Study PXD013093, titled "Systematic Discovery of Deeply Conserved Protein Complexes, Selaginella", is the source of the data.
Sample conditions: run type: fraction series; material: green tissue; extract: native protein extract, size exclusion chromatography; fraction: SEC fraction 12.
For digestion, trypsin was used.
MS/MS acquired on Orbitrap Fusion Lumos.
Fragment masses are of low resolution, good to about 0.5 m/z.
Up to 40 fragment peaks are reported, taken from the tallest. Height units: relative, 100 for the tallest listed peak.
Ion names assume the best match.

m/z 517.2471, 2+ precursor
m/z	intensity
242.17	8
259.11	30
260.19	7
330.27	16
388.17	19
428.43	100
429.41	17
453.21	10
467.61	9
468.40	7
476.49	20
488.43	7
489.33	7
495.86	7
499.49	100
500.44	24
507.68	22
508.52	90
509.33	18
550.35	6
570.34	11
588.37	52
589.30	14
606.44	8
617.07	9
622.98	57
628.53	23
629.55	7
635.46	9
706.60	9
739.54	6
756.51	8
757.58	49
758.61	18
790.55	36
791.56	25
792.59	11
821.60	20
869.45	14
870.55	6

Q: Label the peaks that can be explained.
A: 428.43 y4; 499.49 y5 +A; 628.53 y6 +E; 757.58 y7 +E; 606.44 b5; 242.17 y2-H2O; 739.54 y7-H2O; 259.11 b2-H2O; 388.17 b3-H2O; 588.37 b5-H2O; 756.51 b7-H2O; 869.45 b8-H2O; 508.52 precursor-H2O++; 429.41 y4 iso1; 500.44 y5 iso1; 589.30 b5-H2O iso1; 629.55 y6 iso1; 758.61 y7 iso1; 870.55 b8-H2O iso1

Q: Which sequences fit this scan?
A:
#1 EM(+15.99)EEAPALK (0.99)

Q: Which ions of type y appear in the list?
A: y4, y5, y6 and y7.

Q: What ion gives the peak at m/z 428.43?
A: m/z 428.43, ion y4, the last 4 residues (PALK), charge 1+.

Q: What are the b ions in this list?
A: b5.